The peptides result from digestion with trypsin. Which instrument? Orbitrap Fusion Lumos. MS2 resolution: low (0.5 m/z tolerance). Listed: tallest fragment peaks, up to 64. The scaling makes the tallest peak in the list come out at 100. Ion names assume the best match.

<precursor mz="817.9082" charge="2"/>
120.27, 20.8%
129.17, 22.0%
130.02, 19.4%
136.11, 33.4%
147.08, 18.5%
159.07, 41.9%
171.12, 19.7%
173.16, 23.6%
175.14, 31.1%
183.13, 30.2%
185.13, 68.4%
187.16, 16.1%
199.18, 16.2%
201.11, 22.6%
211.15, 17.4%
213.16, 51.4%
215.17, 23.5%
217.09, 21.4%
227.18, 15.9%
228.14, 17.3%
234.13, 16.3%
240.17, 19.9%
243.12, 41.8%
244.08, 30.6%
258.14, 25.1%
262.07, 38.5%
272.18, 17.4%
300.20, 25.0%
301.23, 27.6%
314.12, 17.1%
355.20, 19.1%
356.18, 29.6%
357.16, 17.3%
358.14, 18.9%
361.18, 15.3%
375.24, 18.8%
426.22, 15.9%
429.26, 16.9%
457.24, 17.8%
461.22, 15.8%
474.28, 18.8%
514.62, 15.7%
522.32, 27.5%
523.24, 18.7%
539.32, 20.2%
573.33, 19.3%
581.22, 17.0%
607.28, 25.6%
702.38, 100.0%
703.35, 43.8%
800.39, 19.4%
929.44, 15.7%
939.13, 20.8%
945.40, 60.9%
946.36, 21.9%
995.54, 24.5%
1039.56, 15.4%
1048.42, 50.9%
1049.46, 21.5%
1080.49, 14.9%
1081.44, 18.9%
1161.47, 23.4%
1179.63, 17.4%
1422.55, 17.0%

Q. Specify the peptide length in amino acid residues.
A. Residue count: 14.

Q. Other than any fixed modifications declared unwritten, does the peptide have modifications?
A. No reportable modification.

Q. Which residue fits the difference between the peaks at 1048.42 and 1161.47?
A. The gap comes to 113.05. The residue that fits is leucine or isoleucine (L/I), residue mass 113.08.

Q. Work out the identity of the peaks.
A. [(147.08, "y1 +K"), (262.07, "y2 +D"), (607.28, "y5 +TED"), (945.40, "y8 +PLQ"), (1048.42, "y9 +C"), (1161.47, "y10 +L"), (581.22, "y10^2"), (1422.55, "y12 +FN"), (213.16, "b2 +IV"), (474.28, "b4 +FN"), (457.24, "b4-NH3"), (185.13, "a2"), (946.36, "y8+i"), (1049.46, "y9+i")]

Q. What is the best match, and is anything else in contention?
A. IVFNLCPLQTEDDK (almost certain, 99%)

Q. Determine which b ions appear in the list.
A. b2 and b4.

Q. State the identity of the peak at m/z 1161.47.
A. Ion: y10. m/z: 1161.47. Corresponds to the last 10 residues (LCPLQTEDDK), charge 1+.